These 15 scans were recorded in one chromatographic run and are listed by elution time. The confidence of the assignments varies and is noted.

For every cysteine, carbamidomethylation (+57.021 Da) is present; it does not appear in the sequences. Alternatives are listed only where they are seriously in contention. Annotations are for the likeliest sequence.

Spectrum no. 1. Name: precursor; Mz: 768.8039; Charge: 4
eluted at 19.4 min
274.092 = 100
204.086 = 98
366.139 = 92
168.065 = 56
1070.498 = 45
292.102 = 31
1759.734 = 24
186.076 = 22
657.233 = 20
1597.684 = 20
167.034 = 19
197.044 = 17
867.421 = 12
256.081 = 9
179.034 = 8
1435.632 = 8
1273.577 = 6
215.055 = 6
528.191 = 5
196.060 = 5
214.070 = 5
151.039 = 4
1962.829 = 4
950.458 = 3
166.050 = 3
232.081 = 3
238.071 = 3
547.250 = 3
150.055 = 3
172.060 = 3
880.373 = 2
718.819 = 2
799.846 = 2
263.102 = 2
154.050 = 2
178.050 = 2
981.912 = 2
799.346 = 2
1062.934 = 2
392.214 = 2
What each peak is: HexNAc-2H2O oxonium (168.07) | HexNAc-H2O oxonium (186.08) | HexNAc oxonium (204.09) | b2 (263.10) | NeuAc-H2O oxonium (274.09) | NeuAc oxonium (292.10) | HexHexNAc oxonium (366.14) | y4 (392.21) | Hex2HexNAc oxonium (528.19) | b5 (547.25) | HexHexNAcNeuAc oxonium (657.23) | Y4²⁺ (799.35) | Y4²⁺ 13C (799.85) | Y0 (867.42) | Y5²⁺ (880.37) | Y1 (1070.50) | Y2 (1273.58) | Y3 (1435.63) | Y4 (1597.68) | Y5 (1759.73)
Ranked matches:
- DFVN[Glycan:HexNAc4Hex5NeuAc2]ASSK - good, 90%
Bond coverage: 3 of 7; Order taken from the database: D1-F2, V3-N4, S6-K8

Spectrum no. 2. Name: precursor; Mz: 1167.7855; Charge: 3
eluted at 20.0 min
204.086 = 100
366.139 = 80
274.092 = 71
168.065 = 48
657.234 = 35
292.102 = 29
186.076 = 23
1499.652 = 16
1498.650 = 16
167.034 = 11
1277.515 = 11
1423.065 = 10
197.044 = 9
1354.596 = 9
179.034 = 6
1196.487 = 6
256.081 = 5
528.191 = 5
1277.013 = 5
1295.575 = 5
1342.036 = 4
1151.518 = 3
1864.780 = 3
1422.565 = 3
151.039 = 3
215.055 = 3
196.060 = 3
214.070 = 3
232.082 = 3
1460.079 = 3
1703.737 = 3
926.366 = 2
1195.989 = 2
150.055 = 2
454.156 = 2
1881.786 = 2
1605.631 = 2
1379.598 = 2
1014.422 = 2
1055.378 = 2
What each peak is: no ion series assigned
Ranked matches: no confident match

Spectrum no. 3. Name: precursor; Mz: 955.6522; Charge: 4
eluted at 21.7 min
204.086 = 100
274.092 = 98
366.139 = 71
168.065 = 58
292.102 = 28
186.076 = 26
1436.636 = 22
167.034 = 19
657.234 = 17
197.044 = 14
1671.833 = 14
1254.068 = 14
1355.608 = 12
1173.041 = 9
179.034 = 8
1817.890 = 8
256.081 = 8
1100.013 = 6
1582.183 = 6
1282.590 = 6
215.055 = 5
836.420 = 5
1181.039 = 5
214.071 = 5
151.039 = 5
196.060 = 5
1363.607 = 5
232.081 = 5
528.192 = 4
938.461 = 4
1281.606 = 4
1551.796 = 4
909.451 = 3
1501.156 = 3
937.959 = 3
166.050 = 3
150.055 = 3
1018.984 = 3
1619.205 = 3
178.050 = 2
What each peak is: no ion series assigned
Ranked matches: unassigned

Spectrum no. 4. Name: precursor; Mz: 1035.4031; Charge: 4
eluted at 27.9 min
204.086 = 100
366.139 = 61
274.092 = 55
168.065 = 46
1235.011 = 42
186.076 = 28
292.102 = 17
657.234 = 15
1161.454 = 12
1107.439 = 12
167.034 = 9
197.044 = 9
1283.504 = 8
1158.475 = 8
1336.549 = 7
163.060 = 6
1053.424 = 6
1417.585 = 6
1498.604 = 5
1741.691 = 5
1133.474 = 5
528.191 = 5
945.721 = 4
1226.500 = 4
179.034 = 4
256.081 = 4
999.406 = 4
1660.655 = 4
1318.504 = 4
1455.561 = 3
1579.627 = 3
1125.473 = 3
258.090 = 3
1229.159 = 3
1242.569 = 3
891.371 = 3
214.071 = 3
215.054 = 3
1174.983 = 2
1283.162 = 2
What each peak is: no ion series assigned
Ranked matches: not identified

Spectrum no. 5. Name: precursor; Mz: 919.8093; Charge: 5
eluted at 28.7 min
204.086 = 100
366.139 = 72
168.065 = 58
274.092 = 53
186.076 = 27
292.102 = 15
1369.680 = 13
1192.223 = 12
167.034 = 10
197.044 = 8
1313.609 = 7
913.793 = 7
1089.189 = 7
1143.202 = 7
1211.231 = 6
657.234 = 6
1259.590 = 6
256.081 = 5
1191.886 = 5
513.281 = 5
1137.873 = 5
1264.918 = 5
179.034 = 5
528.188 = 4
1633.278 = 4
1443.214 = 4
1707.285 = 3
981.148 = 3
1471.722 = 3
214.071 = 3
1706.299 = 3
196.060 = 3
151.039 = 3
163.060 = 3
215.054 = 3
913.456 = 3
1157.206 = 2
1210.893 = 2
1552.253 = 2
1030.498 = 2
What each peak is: no ion series assigned
Ranked matches: no peptide assigned

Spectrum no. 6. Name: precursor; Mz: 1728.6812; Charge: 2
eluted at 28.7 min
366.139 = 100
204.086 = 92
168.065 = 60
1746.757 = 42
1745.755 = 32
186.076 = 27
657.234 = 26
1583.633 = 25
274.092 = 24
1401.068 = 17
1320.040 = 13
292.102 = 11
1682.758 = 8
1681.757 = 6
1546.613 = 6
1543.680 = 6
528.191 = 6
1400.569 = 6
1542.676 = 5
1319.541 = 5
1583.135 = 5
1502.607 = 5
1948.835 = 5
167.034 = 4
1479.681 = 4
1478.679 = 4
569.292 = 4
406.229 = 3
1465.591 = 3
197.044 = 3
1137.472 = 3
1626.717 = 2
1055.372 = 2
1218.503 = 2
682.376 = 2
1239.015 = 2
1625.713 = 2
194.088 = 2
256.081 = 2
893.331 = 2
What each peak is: HexNAc-2H2O oxonium (168.07) | HexNAc-H2O oxonium (186.08) | HexNAc oxonium (204.09) | NeuAc-H2O oxonium (274.09) | NeuAc oxonium (292.10) | HexHexNAc oxonium (366.14) | y4 (406.23) | Hex2HexNAc oxonium (528.19) | y5 (569.29) | HexHexNAcNeuAc oxonium (657.23) | y6 (682.38) | b9 (1137.47) | Y0 (1542.68) | Y0 13C (1543.68) | Y1 (1745.76) | Y1 13C (1746.76) | Y2 (1948.84)
Ranked matches:
- YDFN[Glycan:HexNAc4Hex5NeuAc1]SSM[Oxidation]LYSTAK - good, 90%
Bond coverage: 3 of 12; Order taken from the database: Y1-M7, S10-K13

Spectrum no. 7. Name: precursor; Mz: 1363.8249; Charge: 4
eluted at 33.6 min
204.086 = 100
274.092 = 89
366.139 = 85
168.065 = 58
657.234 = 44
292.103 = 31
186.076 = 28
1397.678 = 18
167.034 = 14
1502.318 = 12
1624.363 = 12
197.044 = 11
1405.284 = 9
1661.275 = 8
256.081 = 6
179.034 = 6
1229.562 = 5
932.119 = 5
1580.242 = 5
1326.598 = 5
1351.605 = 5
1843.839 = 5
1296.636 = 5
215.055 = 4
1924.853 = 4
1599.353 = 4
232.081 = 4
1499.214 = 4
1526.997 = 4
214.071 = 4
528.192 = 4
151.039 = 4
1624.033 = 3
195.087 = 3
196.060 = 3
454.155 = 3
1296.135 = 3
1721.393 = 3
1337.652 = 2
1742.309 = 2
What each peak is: no ion series assigned
Ranked matches: none found

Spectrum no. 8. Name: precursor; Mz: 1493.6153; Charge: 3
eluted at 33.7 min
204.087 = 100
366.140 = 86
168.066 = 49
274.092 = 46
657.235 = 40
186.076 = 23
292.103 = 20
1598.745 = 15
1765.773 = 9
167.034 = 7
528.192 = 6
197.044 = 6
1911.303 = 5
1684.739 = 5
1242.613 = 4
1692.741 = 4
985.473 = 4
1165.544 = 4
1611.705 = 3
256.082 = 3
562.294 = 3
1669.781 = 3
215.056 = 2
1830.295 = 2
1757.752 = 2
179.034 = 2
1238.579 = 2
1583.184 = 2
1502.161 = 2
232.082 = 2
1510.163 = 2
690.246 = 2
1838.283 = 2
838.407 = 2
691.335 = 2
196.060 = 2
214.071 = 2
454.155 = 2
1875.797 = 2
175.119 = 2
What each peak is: HexNAc-2H2O oxonium (168.07) | y1 (175.12) | HexNAc-H2O oxonium (186.08) | HexNAc oxonium (204.09) | NeuAc-H2O oxonium (274.09) | NeuAc oxonium (292.10) | HexHexNAc oxonium (366.14) | Hex2HexNAc oxonium (528.19) | y5 (562.29) | HexHexNAcNeuAc oxonium (657.24) | y6 (691.34) | y7 (838.41) | y8 (985.47) | Y1²⁺ (1165.54) | Y1+Fuc²⁺ (1238.58) | y11 (1242.61) | Y5²⁺ (1510.16) | y15 (1598.75) | y16 (1669.78)
Ranked matches:
- EN[Glycan:HexNAc4Hex5Fuc1NeuAc2]LTAPGSDSAVFFEQGTTR at M+1 - good, 90%
Bond coverage: 8 of 19; Order taken from the database: E1-T4, P6-D9, S10-V12, Q16-T19

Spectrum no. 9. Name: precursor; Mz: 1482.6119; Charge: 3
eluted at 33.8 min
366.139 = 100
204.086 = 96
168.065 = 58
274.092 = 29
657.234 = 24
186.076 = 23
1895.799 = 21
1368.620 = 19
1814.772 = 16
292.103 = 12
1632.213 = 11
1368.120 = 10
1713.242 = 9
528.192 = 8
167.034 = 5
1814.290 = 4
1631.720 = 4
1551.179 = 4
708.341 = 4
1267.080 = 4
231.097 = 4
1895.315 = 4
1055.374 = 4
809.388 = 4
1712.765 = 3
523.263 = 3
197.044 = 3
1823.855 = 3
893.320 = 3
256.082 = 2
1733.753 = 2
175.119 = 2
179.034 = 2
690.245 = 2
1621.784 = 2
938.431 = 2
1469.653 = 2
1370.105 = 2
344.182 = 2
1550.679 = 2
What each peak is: HexNAc-2H2O oxonium (168.07) | y1 (175.12) | HexNAc-H2O oxonium (186.08) | HexNAc oxonium (204.09) | b2 (231.10) | NeuAc-H2O oxonium (274.09) | NeuAc oxonium (292.10) | b3 (344.18) | HexHexNAc oxonium (366.14) | y4 (523.26) | Hex2HexNAc oxonium (528.19) | HexHexNAcNeuAc oxonium (657.23) | y6 (708.34) | y7 (809.39) | y8 (938.43) | Y1²⁺ (1368.12) | Y1²⁺ 13C (1368.62) | Y2²⁺ (1469.65) | Y3²⁺ (1550.68) | Y3²⁺ 13C (1551.18) | Y4²⁺ (1631.72) | Y4²⁺ 13C (1632.21)
Ranked matches:
- TELFSSSCPGGIMLN[Glycan:HexNAc4Hex5NeuAc1]ETGQGYQR - good, 90%
Bond coverage: 7 of 22; Order taken from the database: T1-E2, F4-N15, G18-Q19, G20-Q22

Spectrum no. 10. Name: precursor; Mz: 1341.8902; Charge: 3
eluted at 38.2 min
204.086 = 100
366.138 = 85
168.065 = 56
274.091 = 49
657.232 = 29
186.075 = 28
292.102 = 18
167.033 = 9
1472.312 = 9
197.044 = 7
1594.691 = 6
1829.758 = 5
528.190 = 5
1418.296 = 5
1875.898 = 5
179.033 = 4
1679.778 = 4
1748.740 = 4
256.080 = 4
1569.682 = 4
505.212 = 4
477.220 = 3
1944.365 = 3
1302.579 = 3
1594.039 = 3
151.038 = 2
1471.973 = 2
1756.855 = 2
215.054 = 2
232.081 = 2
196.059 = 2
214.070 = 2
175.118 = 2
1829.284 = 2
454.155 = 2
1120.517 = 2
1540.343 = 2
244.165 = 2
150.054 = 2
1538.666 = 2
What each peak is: no ion series assigned
Ranked matches: no reliable match

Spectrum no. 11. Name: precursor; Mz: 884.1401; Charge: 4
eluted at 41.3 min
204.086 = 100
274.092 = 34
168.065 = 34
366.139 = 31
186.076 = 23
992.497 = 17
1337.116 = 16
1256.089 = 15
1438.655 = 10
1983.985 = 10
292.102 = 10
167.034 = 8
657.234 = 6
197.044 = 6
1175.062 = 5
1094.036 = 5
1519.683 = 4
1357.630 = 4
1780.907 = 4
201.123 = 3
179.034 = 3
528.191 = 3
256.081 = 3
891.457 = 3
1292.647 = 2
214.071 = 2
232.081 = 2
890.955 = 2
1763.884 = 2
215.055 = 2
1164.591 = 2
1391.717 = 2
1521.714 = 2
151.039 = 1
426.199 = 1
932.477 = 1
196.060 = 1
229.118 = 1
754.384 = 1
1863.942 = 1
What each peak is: HexNAc-2H2O oxonium (168.07) | HexNAc-H2O oxonium (186.08) | a2 (201.12) | HexNAc oxonium (204.09) | b2 (229.12) | NeuAc-H2O oxonium (274.09) | NeuAc oxonium (292.10) | HexHexNAc oxonium (366.14) | b4-H2O (426.20) | Hex2HexNAc oxonium (528.19) | HexHexNAcNeuAc oxonium (657.23) | y6 (754.38) | Y0²⁺ (890.96) | Y0²⁺ 13C (891.46) | Y1²⁺ (992.50) | Y2²⁺ (1094.04) | b10 (1164.59) | Y3²⁺ (1175.06) | Y4²⁺ (1256.09) | b11 (1292.65) | Y5²⁺ (1337.12) | b12 (1391.72) | Y0 (1780.91) | Y1 (1983.99)
Ranked matches:
- DLQSLEDILHQVEN[Glycan:HexNAc4Hex4NeuAc1]K at M+1 - good, 90%
Bond coverage: 5 of 14; Order taken from the database: D1-L2, Q3-L9, E13-K15

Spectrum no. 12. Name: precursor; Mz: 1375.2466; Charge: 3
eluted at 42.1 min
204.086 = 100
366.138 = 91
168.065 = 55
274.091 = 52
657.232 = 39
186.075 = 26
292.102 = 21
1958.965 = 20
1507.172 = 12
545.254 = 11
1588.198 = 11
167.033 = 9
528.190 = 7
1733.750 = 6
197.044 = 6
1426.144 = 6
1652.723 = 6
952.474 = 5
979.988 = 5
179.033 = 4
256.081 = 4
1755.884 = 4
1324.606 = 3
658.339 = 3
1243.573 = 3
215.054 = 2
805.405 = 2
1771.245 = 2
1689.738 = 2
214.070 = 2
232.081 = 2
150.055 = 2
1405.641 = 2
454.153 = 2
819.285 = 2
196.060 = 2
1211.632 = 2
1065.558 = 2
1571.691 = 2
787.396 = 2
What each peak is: HexNAc-2H2O oxonium (168.07) | HexNAc-H2O oxonium (186.08) | HexNAc oxonium (204.09) | NeuAc-H2O oxonium (274.09) | NeuAc oxonium (292.10) | HexHexNAc oxonium (366.14) | Hex2HexNAc oxonium (528.19) | y5 (545.25) | HexHexNAcNeuAc oxonium (657.23) | y6 (658.34) | b8-NH3 (787.40) | y7 (805.41) | y8 (952.47) | Y1²⁺ (979.99) | y9 (1065.56) | b11 (1211.63) | Y4²⁺ (1243.57) | Y5²⁺ (1324.61) | Y0 (1755.88) | Y1 (1958.97)
Ranked matches:
- YLGN[Glycan:HexNAc4Hex6NeuAc2]ATAIFFLPDEGK at M+1 - good, 90%
Bond coverage: 5 of 15; Order taken from the database: Y1-A7, P12-K16

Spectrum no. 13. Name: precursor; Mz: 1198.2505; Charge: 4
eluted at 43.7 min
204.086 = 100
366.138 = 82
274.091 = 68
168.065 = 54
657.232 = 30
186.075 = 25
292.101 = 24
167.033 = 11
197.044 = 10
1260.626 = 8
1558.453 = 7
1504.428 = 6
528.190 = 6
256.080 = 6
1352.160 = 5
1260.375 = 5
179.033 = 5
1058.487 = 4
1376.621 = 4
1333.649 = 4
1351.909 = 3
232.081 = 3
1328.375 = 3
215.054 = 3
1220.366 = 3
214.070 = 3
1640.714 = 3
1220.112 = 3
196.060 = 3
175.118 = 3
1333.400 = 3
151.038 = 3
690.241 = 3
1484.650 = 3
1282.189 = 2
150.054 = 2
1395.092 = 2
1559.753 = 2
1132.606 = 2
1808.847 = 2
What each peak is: no ion series assigned
Ranked matches: no confident match

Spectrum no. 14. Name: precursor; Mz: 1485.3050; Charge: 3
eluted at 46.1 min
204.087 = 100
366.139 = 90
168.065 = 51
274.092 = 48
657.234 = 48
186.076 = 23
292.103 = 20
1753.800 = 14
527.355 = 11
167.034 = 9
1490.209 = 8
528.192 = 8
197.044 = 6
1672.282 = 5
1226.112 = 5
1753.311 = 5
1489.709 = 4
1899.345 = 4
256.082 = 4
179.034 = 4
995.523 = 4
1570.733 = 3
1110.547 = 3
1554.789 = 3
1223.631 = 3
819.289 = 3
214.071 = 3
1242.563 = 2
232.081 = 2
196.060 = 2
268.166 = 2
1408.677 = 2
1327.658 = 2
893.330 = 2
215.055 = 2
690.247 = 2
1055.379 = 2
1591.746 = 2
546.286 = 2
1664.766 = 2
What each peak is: HexNAc-2H2O oxonium (168.07) | HexNAc-H2O oxonium (186.08) | HexNAc oxonium (204.09) | int. PGI (268.17) | NeuAc-H2O oxonium (274.09) | NeuAc oxonium (292.10) | HexHexNAc oxonium (366.14) | y5 (527.36) | Hex2HexNAc oxonium (528.19) | HexHexNAcNeuAc oxonium (657.23) | y9 (995.52) | y10 (1110.55) | y11 (1223.63) | Y1²⁺ (1226.11) | Y2²⁺ (1327.66) | Y3²⁺ (1408.68) | Y4²⁺ (1489.71) | Y4²⁺ 13C (1490.21) | y14 (1554.79) | Y5²⁺ (1570.73)
Ranked matches:
- AFITN[Glycan:HexNAc4Hex5NeuAc2]FSMIIDGM[Oxidation]TYPGIIK at M+1 - good, 90%
Bond coverage: 5 of 19; Order taken from the database: A1-F6, S7-I9, G12-Y15, P16-K20

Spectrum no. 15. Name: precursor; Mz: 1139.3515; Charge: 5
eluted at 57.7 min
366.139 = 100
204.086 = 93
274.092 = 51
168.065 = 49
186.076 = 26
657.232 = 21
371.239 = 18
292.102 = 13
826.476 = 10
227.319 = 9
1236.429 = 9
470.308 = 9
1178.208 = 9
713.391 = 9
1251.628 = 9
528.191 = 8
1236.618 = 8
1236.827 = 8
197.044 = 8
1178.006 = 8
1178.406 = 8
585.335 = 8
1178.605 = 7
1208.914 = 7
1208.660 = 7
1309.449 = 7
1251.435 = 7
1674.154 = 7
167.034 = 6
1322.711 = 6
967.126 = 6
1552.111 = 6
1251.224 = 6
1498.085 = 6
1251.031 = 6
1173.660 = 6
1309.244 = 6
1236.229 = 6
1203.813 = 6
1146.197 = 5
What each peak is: no ion series assigned
Ranked matches: unknown

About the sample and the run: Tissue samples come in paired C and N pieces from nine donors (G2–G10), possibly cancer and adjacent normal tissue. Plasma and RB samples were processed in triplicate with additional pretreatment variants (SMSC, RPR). The sample: material: plasma. Cleavage enzyme: trypsin. Frag. method: HCD.